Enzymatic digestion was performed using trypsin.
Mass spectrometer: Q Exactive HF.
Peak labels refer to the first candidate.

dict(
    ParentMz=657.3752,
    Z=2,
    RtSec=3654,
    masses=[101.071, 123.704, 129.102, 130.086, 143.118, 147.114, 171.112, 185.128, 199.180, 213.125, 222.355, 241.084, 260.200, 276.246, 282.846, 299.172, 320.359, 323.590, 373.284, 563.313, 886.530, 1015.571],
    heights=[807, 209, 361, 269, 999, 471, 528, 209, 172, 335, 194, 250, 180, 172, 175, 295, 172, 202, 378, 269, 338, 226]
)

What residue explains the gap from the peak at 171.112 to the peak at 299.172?
The match is glutamine (Q): gap 128.060, residue mass 128.059.

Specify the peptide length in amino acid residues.
The peptide is 13 residues long.

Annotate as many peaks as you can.
ion	m/z
imm. Q	101.071
y1-H2O	129.102
y1-NH3	130.086
a2	143.118
y1	147.114
b2	171.112
y2	260.200
b3	299.172
y3	373.284
y11-H2O++	563.313
y9	886.530
y10	1015.571

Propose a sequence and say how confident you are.
GIQEGAANSILIK
ID confidence: high

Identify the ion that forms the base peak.
The annotation at m/z 143.118 is a2, which stands for the first 2 residues (GI), charge 1+, minus CO.